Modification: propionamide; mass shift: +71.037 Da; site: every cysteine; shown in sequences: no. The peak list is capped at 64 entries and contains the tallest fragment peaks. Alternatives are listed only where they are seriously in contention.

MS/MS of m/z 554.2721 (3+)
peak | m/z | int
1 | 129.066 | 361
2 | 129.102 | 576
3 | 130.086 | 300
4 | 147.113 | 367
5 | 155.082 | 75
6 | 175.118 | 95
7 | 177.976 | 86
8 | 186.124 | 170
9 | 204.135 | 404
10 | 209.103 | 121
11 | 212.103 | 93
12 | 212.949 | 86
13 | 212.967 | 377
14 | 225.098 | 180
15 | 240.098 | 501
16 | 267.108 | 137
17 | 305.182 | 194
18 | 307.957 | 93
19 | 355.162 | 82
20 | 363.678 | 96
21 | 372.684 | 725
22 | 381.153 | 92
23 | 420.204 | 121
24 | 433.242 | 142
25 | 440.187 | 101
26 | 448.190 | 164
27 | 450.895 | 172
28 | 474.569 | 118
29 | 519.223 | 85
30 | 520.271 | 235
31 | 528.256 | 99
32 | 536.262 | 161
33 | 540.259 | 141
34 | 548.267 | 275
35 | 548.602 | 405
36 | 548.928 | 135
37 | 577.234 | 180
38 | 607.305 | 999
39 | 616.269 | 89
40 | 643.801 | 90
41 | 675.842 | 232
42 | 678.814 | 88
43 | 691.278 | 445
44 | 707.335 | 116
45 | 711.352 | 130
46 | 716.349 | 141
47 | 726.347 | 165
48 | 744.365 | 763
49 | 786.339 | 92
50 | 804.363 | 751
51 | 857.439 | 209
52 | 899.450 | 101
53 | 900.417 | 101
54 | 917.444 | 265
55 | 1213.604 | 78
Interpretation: QSSVNDLIQEVEDGK
Assignment confidence: probable
Alternatives: -
Error: -0.4 ppm | Intensity explained: 39% | Bond coverage: 5 of 14 | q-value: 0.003 | Protein's organism: Bos taurus | Termini: one end was not made by the enzyme
Peak labels: [(129.102, "y1-H2O"), (130.086, "y1-NH3"), (147.113, "y1"), (186.124, "y2-H2O"), (204.135, "y2"), (548.267, "p-H2O+++"), (548.602, "p-NH3+++"), (726.347, "b7-H2O"), (744.365, "b7"), (804.363, "y7"), (857.439, "b8"), (899.450, "y8-H2O"), (900.417, "y8-NH3"), (917.444, "y8"), (1213.604, "b11")]

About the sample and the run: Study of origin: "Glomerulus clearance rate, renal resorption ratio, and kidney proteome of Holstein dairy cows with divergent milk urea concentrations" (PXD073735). Source species: Bos taurus. Sample details: strain: German Holstein; material: kidney cortex and medulla; medium: total mixed ration, 15% crude protein. Protein digestion was performed with trypsin. The instrument used was Q Exactive HF.